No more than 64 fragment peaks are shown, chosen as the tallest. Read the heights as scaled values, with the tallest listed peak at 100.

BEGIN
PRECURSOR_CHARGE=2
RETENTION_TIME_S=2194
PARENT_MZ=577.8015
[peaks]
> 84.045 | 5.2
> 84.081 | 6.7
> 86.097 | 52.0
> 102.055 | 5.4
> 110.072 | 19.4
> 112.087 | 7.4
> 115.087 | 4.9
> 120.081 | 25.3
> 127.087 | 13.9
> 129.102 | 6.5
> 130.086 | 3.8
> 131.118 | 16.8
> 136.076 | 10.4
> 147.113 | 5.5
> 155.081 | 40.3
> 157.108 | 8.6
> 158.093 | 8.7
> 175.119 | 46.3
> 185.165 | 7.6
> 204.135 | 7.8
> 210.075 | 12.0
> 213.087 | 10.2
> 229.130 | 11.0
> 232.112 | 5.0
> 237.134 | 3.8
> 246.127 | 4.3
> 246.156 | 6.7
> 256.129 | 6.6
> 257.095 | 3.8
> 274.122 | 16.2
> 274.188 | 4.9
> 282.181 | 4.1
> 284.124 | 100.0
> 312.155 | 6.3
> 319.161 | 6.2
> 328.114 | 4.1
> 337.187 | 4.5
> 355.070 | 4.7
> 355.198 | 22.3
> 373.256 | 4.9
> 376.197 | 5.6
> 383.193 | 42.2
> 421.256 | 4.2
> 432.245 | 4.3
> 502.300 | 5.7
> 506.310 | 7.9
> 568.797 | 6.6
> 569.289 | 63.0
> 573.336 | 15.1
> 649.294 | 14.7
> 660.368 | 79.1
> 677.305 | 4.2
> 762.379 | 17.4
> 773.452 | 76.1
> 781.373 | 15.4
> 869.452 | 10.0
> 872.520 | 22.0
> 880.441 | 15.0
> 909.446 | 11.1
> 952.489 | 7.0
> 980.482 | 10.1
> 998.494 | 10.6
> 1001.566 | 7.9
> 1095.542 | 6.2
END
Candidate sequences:
#1 RESFELFAR (99%)
Formula: C52H79N15O15
Theoretical neutral mass: 1153.5880 Da
Precursor error: +0.4 ppm
Intensity explained: 34%
Protein: Protein translocase subunit SecA (secA, Q0K6N3)
Order taken from the database: S3-E5
Fragment ions:
84.05,imm(E-H2O)
86.10,imm(L/I)
102.06,imm(E)
112.09,imm(R-NH3)
120.08,imm(F)
157.11,y1-H2O
158.09,y1-NH3
175.12,y1
229.13,y2-NH3
246.16,y2
376.20,y3-NH3
506.31,y4
568.80,prec-H2O^2
569.29,prec-NH3^2
649.29,b5
762.38,b6
869.45,y7
909.45,b7
952.49,a8
980.48,b8
998.49,y8

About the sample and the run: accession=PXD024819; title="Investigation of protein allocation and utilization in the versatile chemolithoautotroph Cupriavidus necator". Organism: Cupriavidus necator H16. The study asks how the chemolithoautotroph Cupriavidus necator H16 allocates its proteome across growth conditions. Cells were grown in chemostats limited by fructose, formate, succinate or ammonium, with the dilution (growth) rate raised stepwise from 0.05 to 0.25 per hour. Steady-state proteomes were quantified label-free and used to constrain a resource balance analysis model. Sample conditions: strain: H16 (DSM 428); genome: GCA_000009285.2; material: whole cells; setting: chemostat steady state; medium: minimal medium, ammonium limitation (fructose carbon source); dilution rate: 0.20 per hour. Proteolysis: trypsin. The peptide ions were fragmented by HCD; the mass spectrometer was Q Exactive HF.